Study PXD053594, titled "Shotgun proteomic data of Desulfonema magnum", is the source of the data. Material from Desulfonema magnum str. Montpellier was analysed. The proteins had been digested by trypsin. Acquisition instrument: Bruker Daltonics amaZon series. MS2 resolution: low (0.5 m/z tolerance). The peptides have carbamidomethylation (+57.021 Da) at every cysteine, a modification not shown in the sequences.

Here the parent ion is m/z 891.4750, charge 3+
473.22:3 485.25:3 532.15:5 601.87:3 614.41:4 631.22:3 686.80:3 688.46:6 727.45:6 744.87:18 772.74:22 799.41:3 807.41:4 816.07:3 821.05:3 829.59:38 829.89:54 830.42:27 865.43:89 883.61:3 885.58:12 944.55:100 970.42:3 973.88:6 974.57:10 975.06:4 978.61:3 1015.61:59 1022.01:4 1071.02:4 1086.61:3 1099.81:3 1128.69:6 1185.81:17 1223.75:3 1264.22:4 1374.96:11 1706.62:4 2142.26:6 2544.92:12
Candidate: KVASVEIPVHAAGDLGIAPESVGEAGAK, good
Modified residues: none
Formula: C117H194N32O39
Matched intensity: 73%
Cleavages seen: 11 of 27
Protein: Electron transfer flavoprotein subunit beta (dnm_006990, A0A975BGM3)
Ions assigned:
- y10(2+), 473.22
- b5, 485.25
- y6, 532.15
- b12(2+), 601.87
- b15(2+), 744.87
- b16(2+), 772.74
- y26(3+), 816.07
- b17(2+), 829.89
- b18(2+), 865.43
- prec-H2O(3+), 885.58
- y10, 944.55
- y21(2+), 973.88
- y11, 1015.61
- b22(2+), 1071.02
- b23(2+), 1099.81
- y12, 1128.69
- y13 or b12-NH3, 1185.81
- b14, 1374.96